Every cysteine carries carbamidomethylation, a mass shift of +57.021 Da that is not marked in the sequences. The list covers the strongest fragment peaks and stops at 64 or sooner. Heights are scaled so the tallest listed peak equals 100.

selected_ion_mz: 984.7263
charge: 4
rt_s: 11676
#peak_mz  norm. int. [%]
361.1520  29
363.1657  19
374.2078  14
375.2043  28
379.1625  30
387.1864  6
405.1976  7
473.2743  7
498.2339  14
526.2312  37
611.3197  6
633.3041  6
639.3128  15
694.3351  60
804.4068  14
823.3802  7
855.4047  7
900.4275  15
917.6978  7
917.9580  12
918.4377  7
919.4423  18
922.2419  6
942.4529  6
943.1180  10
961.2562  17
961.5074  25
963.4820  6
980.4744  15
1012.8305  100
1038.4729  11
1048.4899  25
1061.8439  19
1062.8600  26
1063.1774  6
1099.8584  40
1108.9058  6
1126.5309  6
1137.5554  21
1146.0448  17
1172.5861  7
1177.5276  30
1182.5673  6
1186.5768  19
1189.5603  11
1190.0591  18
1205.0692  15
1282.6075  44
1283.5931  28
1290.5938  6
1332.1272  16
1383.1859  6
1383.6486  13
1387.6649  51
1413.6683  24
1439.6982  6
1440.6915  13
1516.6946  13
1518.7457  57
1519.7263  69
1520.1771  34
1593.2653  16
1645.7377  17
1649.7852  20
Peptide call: YSQFINFPIYVWSSKTETVEEPLEEDEAAKEEK (0.99)
Mods: none
Chemical formula: C179H263N39O61
Calculated monoisotopic mass: 3934.8677 Da
Mass error: +2.1 ppm
Matched intensity: 70%
Bonds covered: 21 of 32
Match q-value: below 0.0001
Neutral mass: 3934.876 Da
Stretches of unproven order: Y1-Q3, S14-K15, T16-V19, E27-K30, E31-K33
Ions assigned:
- b3-H2O, 361.1520
- SQF internal, 363.1657
- PIY internal, 374.2078
- FIN internal, 375.2043
- b3, 379.1625
- y3-H2O, 387.1864
- y3, 405.1976
- PIYV internal, 473.2743
- a4, 498.2339
- b4, 526.2312
- a5, 611.3197
- b5, 639.3128
- y12 2+, 694.3351
- y7, 804.4068
- y14 2+, 823.3802
- y22 3+, 855.4047
- b7, 900.4275
- y8, 919.4423
- y25 3+, 980.4744
- y26 3+, 1012.8305
- y18 2+, 1038.4729
- y9, 1048.4899
- y27 3+, 1061.8439
- y28 3+, 1099.8584
- y29 3+, 1137.5554
- y20 2+, 1146.0448
- y10, 1177.5276
- y30 3+, 1186.5768
- y21 2+, 1189.5603
- y21 2+ isotope, 1190.0591
- y22 2+, 1282.6075
- y11, 1290.5938
- y23 2+, 1332.1272
- y12, 1387.6649
- y24 2+, 1413.6683
- y13, 1516.6946
- y26 2+, 1518.7457
- y14, 1645.7377

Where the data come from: Biological source: Mus musculus. Conditions of this sample: material: primary hepatocytes; genotype: liver-specific Cluh knockout. Digestion protease: trypsin. The fragmentation method was HCD, and the measurements were made on Q Exactive.